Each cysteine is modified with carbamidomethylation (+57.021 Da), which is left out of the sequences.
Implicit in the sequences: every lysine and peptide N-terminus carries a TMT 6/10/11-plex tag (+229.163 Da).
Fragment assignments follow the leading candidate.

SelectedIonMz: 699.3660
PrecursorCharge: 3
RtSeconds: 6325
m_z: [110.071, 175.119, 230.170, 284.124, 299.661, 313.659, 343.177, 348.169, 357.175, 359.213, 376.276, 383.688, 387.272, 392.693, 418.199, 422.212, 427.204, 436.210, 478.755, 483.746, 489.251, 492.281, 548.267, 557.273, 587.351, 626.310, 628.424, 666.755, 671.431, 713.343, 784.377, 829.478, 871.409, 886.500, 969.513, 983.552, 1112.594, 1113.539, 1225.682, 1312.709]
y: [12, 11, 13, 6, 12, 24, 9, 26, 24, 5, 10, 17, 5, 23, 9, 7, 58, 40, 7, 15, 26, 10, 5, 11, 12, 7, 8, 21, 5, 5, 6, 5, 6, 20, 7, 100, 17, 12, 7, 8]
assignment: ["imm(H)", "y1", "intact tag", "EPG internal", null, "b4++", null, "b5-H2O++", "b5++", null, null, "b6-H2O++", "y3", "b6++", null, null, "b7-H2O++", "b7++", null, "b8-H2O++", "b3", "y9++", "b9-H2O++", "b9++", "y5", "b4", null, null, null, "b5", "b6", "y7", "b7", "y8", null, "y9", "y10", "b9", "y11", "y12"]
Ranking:
#1 GSDHSASLEPGELAELVR - confident
Elemental formula: C86[13C]4H147N24[15N]O32; Monoisotopic mass: 2095.0749 Da; Precursor error: +0.6 ppm; Cleavages seen: 12 of 17; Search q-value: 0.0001; Organism: Felis catus; Measured neutral mass: 2095.076 Da; Order not fixed by the main ion series: G1-D3, E12-L13, A14-E15, L16-V17

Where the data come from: The sample was sourced from Felis catus. The study profiles metabolic reprogramming in the kidneys of domestic cats with spontaneous chronic kidney disease, comparing healthy controls, early-stage (IRIS 1/2) and late-stage (IRIS 3/4) CKD. Renal cortex and medulla proteomes were measured with TMT 6-plex multiplexing, with pooled reference channels in every set, alongside serum metabolomics and tissue RNA-seq. The sample: material: kidney medulla. Protein cleavage by trypsin. The data come from Orbitrap Fusion Lumos.